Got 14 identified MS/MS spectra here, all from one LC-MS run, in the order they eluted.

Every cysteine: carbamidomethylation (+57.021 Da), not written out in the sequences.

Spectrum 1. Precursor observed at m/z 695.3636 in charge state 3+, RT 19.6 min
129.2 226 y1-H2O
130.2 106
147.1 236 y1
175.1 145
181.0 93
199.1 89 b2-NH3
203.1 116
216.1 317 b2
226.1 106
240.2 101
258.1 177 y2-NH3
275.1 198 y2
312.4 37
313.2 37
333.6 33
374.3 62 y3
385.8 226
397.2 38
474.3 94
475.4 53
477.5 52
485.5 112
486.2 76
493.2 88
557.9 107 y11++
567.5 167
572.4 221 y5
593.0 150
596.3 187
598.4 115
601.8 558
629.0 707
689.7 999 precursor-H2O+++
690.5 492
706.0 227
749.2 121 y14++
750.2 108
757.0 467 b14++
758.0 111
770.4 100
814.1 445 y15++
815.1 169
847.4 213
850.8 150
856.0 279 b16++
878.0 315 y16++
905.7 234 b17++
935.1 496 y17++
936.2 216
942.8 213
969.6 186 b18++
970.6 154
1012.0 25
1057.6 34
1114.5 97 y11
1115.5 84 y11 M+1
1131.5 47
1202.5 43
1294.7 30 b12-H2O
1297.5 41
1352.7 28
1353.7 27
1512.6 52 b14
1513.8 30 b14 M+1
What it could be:
* SQNKENLRPASSAEPTVQK (almost certain)

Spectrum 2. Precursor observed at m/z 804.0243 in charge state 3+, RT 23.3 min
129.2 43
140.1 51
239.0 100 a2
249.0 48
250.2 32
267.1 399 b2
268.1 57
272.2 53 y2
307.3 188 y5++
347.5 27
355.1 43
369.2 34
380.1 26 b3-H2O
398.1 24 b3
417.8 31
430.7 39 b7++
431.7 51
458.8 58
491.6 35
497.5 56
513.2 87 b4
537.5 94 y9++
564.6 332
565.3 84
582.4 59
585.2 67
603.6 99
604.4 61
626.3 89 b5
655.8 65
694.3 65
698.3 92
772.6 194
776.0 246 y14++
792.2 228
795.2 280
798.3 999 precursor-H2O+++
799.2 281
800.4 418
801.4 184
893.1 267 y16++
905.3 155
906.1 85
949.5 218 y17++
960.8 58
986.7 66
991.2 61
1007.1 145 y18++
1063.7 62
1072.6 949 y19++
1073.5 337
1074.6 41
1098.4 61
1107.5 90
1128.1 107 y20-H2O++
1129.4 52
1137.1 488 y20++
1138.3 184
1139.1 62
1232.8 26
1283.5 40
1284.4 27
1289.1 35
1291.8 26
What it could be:
* HEMDLAYTSSSDESEDGRKPR (highly likely)

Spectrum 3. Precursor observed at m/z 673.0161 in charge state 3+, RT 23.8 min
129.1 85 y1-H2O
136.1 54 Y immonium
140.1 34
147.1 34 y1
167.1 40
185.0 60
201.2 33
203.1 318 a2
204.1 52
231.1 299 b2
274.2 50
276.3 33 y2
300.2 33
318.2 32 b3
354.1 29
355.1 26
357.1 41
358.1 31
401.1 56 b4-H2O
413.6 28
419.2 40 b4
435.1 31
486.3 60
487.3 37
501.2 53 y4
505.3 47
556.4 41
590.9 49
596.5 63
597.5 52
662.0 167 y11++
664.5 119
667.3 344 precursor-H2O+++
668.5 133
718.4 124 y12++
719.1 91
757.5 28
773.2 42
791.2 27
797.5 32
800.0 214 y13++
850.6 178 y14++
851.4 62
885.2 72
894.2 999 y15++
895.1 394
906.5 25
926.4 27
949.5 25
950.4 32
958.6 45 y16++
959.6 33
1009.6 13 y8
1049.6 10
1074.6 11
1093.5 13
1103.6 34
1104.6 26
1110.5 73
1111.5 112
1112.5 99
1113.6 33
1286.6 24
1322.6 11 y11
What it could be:
* TESTYLAEIHRQSPKEK (almost certain)

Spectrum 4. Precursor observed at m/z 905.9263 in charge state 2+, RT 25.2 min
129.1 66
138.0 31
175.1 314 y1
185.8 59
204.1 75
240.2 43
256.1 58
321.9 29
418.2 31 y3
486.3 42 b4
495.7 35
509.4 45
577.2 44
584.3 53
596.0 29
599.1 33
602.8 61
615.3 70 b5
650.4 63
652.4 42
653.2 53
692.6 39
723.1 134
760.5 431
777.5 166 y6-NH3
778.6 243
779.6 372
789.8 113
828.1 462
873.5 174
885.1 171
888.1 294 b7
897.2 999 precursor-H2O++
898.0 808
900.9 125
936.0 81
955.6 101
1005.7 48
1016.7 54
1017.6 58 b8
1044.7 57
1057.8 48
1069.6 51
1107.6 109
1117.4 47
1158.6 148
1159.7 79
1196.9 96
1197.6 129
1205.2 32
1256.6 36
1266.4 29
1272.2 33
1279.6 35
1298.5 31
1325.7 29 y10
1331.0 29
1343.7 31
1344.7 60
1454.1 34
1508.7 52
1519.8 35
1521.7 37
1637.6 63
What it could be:
* SLREESWEYGRNER (highly likely)

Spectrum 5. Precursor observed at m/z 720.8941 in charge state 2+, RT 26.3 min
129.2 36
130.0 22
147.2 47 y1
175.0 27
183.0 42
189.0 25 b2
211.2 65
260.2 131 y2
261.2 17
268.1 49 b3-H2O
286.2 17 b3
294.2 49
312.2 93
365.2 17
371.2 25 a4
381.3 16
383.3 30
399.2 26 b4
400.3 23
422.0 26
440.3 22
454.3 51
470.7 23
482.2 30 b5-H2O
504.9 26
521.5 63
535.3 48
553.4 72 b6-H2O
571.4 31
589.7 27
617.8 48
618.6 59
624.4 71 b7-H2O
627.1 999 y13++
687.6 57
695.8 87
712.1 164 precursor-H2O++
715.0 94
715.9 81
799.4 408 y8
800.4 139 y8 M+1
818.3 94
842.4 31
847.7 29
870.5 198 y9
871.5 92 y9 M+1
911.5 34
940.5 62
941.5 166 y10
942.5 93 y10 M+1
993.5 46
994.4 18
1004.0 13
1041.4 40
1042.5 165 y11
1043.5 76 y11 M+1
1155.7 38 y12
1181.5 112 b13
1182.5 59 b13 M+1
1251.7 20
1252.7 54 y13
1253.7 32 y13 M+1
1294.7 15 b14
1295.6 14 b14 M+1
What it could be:
* STPLTAAPGGRGDLK (almost certain)

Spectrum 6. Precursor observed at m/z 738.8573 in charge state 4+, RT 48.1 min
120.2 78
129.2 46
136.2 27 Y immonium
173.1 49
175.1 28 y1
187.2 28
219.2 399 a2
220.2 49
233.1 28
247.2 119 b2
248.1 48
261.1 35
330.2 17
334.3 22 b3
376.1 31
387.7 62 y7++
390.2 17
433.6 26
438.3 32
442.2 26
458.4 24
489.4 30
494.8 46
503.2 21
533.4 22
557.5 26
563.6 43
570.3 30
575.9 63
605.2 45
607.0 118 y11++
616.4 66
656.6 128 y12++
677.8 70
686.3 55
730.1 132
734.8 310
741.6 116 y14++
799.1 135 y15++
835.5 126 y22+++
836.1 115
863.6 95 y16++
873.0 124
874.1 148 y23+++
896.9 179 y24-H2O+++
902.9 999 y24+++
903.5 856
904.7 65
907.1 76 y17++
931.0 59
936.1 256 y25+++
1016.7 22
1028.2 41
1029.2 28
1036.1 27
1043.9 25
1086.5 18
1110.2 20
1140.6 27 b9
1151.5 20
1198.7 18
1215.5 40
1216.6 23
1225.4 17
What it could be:
* FVSDERYNESEDGLVSHVDGSVISRR (almost certain)

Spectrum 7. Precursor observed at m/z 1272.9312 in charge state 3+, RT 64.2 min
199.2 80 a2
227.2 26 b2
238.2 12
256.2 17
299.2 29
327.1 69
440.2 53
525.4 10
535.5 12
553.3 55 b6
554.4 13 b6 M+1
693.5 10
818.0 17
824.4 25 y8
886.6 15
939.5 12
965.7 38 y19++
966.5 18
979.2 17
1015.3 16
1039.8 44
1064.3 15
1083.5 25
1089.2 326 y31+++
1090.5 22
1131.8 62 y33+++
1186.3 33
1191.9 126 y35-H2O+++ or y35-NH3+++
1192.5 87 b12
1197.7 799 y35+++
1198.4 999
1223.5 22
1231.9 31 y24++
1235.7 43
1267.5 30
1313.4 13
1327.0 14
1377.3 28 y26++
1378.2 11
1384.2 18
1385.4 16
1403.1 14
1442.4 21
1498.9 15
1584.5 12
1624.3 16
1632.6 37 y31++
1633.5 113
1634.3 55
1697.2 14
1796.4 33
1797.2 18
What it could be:
* LIPTGAPGNNEQYNMGMVGTHGLETSHADTFGGSISR (highly likely)

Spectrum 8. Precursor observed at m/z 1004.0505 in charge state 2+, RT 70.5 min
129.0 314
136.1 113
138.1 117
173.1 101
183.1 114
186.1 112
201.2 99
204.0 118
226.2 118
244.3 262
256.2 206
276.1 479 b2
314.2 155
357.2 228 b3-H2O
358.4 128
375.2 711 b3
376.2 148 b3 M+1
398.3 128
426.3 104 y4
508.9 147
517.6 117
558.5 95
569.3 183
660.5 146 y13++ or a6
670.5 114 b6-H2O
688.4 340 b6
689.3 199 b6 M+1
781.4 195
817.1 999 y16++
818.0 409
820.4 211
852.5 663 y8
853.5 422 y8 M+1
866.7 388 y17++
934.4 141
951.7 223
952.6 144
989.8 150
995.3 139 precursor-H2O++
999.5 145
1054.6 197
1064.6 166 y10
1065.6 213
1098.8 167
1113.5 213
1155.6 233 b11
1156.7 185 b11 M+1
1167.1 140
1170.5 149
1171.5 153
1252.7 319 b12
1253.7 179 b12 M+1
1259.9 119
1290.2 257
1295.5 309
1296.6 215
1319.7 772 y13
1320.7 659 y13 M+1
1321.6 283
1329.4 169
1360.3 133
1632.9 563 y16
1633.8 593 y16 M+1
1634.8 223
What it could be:
* FKVPSEPSALVPELSPGPR (highly likely)

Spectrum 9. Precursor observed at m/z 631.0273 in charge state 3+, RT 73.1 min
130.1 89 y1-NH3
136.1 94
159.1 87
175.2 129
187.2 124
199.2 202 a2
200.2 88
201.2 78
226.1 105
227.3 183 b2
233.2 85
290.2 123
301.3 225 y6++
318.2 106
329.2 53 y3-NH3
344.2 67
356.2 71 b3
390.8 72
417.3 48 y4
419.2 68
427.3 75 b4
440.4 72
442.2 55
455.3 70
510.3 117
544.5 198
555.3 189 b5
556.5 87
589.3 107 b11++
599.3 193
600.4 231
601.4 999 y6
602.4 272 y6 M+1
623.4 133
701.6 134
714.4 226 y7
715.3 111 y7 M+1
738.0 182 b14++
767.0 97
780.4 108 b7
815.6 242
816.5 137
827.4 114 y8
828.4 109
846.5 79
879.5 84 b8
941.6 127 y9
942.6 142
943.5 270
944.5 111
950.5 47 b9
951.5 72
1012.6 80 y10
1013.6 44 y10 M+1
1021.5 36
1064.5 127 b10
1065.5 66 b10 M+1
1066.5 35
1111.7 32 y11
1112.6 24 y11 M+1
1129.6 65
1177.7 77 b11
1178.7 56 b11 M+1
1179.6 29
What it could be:
* LLEAQPQVANLLPSAAQK (almost certain)

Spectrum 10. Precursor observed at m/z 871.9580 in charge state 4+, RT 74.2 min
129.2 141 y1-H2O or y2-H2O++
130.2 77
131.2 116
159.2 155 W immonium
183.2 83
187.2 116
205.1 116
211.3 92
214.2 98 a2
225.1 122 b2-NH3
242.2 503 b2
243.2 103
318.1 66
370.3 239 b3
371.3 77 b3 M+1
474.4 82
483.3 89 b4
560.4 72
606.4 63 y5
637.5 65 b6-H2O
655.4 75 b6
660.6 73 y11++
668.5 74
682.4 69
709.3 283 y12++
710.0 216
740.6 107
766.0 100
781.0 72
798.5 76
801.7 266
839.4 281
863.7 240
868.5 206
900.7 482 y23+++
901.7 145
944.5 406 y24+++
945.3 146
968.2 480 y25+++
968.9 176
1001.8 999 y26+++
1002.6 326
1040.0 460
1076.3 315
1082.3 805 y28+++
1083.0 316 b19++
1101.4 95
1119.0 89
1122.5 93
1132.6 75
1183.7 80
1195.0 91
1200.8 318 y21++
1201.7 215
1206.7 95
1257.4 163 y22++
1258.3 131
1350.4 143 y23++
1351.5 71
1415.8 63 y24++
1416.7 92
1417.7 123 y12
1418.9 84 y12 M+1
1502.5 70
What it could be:
* LQQLTAMWLSDNQSKPLIPLQKETDTETQK (highly likely)

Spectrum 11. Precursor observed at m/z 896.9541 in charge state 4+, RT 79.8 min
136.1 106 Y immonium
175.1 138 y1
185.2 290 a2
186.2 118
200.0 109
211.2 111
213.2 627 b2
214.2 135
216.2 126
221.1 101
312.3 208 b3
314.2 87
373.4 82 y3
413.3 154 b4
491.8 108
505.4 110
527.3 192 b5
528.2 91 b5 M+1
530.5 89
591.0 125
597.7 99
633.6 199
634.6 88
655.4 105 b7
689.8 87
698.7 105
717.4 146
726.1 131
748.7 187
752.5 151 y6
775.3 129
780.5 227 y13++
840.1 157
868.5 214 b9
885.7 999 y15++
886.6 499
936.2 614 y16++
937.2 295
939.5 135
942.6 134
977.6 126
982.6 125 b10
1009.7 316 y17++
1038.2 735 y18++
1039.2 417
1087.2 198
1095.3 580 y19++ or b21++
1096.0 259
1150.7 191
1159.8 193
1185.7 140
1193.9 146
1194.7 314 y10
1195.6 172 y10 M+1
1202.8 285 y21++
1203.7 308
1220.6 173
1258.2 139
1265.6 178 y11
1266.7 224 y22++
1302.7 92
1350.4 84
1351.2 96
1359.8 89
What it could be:
* VLVTNGANVNAQSQNGFTPLYMAAQENHLEVVR (almost certain)

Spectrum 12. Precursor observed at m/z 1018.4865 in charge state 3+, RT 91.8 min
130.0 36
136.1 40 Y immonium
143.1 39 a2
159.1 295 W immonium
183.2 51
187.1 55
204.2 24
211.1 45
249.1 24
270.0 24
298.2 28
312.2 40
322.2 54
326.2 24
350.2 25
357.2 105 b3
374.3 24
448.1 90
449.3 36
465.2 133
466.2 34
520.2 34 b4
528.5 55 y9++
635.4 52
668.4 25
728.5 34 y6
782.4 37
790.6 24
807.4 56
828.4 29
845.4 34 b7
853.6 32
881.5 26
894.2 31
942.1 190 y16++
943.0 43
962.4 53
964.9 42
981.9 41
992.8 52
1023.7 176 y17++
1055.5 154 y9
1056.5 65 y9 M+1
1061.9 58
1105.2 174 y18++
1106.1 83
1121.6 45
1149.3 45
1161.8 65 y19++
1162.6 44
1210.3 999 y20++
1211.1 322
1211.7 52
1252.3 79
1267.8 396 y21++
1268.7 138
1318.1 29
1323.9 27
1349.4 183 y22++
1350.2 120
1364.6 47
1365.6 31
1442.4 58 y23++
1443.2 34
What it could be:
* AVWYDPIYYPTSWQLDPTEGPNRER (highly likely)

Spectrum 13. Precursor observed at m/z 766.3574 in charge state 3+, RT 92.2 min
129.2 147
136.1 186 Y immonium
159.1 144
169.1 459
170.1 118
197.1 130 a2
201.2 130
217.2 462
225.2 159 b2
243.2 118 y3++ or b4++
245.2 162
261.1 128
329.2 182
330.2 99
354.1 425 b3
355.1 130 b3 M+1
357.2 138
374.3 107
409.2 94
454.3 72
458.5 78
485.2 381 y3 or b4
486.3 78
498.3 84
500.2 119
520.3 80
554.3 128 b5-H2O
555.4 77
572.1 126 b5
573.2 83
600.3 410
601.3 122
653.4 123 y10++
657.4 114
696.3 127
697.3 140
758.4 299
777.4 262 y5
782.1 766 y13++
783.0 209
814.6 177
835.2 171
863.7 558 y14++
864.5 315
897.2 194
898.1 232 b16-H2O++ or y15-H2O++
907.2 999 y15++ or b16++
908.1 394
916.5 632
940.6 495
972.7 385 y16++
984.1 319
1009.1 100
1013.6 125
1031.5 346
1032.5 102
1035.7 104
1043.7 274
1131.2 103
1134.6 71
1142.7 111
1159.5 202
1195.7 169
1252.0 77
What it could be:
* [-17.0265]-QLEMSYGTVRDSAVYEYFR (highly likely)

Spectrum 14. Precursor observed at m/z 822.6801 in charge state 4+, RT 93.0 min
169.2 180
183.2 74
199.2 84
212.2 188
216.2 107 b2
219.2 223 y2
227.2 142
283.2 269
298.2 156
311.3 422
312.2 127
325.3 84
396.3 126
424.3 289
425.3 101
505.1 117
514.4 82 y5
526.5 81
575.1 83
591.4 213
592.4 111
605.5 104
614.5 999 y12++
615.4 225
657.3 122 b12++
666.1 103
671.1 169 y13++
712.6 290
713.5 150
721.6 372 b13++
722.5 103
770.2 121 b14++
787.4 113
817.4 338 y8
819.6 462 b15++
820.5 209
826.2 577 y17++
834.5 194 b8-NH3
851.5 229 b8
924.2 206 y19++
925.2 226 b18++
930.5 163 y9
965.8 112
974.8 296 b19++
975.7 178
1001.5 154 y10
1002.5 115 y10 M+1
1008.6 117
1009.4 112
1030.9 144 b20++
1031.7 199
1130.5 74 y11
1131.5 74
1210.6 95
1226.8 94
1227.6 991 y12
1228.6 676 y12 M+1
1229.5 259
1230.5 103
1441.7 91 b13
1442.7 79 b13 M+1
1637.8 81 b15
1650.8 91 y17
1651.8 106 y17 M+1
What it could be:
* QSPVKTPIPMSFQPVPGGVLPEALDTSHGTSI (highly likely)

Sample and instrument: The material is from Mus musculus. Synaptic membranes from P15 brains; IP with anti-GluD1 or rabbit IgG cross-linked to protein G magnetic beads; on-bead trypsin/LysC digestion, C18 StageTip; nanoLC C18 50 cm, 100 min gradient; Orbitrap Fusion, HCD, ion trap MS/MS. The sample: strain: Swiss; material: brain synaptic membrane fraction; time: postnatal day 15; extract: immunoprecipitation, on-bead tryptic digest. Protease for the digest: trypsin. Acquisition: HCD on Orbitrap Fusion Lumos. Fragment m/z values are accurate only to about 0.5.